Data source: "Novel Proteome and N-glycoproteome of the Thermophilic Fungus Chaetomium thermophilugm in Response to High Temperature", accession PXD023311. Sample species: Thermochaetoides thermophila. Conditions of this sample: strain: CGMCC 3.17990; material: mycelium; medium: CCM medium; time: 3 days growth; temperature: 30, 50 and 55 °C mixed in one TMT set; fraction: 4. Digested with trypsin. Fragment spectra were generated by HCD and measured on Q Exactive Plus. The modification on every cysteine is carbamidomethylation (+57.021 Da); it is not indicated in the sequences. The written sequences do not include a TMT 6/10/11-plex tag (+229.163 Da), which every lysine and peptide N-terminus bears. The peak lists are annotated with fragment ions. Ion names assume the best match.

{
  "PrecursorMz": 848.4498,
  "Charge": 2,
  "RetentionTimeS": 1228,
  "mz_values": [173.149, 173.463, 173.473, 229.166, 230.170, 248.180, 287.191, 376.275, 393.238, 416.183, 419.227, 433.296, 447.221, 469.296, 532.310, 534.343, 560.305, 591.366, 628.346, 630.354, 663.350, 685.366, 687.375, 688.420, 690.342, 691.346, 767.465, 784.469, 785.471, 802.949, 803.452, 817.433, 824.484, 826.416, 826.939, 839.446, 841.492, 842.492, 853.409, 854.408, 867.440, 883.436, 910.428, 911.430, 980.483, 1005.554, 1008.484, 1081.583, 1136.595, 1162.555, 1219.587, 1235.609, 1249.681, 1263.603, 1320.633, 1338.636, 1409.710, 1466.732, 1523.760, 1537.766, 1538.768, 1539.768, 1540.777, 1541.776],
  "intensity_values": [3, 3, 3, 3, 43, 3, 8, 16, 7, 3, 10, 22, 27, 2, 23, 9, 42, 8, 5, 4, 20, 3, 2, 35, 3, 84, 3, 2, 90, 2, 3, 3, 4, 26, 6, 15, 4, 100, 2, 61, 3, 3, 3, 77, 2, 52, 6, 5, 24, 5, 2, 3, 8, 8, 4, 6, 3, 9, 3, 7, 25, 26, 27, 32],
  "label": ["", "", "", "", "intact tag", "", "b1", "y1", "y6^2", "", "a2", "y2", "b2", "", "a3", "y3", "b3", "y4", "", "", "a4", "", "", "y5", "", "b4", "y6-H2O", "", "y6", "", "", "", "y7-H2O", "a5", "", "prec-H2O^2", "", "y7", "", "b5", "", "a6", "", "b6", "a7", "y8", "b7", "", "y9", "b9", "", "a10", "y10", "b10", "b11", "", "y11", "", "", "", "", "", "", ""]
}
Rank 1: GCLMYGPPGTGK (0.99)
Mods: only the fixed ones
Formula: C69[13C]8H124N16[15N]2O20S2
Precursor mass error: -2.3 ppm
Share of listed intensity explained: 80%
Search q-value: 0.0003
Measured neutral mass: 1694.885 Da
Order taken from the database: none